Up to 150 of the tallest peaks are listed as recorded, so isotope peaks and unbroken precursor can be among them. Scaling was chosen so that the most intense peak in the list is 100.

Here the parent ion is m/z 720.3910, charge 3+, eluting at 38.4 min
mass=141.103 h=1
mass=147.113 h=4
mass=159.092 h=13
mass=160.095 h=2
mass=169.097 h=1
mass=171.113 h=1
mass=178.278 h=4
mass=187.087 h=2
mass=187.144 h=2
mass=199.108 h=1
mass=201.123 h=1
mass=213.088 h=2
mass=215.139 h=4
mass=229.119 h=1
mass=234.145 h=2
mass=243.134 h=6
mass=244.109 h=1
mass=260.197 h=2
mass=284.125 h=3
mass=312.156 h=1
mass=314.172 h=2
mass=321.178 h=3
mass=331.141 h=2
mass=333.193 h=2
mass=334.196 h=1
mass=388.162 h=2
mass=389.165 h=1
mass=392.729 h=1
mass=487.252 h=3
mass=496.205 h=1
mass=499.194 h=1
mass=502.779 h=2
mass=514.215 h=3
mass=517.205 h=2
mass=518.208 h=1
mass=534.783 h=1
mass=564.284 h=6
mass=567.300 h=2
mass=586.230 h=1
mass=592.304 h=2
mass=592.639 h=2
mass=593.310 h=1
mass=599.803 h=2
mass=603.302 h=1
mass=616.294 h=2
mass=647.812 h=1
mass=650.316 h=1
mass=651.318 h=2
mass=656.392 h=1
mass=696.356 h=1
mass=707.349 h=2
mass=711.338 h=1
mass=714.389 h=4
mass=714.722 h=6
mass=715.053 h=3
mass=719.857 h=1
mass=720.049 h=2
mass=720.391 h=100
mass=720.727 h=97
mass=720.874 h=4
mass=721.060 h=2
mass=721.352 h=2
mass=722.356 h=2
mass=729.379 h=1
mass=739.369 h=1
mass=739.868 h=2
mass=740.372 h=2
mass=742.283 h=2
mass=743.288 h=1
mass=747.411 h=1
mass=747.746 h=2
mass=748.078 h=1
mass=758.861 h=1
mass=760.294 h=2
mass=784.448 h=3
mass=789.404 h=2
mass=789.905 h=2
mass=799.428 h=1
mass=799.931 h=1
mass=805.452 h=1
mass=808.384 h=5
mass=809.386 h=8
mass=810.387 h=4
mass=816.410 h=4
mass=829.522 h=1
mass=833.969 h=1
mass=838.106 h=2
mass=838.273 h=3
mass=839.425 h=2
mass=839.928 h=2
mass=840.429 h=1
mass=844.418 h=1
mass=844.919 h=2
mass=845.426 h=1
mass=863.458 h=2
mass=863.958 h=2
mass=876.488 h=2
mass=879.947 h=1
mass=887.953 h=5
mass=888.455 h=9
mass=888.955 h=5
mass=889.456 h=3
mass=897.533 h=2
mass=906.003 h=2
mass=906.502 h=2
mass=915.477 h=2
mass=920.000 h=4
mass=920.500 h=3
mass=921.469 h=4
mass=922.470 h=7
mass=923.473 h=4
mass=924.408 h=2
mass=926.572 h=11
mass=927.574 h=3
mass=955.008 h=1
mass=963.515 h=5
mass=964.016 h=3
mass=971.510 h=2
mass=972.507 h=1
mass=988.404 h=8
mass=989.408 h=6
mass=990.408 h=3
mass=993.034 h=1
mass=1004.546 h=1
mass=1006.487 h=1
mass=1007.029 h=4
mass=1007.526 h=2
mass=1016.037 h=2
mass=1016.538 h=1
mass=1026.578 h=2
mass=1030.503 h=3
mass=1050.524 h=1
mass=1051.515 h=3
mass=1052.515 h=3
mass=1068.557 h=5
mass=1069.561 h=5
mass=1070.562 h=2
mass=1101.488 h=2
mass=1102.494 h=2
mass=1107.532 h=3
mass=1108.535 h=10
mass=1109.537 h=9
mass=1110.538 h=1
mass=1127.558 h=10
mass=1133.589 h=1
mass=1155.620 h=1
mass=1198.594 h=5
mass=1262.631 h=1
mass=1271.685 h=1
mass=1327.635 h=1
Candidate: ALRLAMQLEEQASRQISSK
Estimated confidence: 99%
Chemical formula: C90H159N29O30S
Mass error: -0.8 ppm
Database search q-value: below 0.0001
Protein: Kinesin-like protein KIF2C (KIF2C, Q99661)
Residues: 703-721
Protein's organism: Homo sapiens
Observed mass: 2158.151 Da
Interpreted peaks:
720.391  parent+++
720.727  parent+++ iso1
714.722  parent-H2O+++ iso1
963.515  b17++
920.000  b16++
714.389  parent-H2O+++
147.113  y1
1007.029  b18++
920.500  b16++ iso1
784.448  b7
321.178  y3
964.016  b17++ iso1
715.053  parent-H2O+++ iso2
331.141  int AMQ
1007.526  b18++ iso1
721.060  parent+++ iso2
1026.578  b9
863.958  b15++ iso1
897.533  b8
567.300  y10++
844.919  y15-NH3++
863.458  b15++
234.145  y2
876.488  y8
502.779  y9++
392.729  b7++
1004.546  y9
1133.589  y10
799.428  b14++
1155.620  b10
656.392  b6
805.452  y7
844.418  y15-H2O++
1262.631  y11
799.931  b14++ iso1
845.426  y15-NH3++ iso1

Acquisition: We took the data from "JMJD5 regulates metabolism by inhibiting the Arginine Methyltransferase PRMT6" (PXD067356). Species listed for the study: Homo sapiens and Mus musculus. Conditions of this sample: genotype: JMJD5 catalytically dead mutant. The proteins were cleaved with trypsin. Precursors were fragmented using HCD; instrument: Orbitrap Fusion Lumos.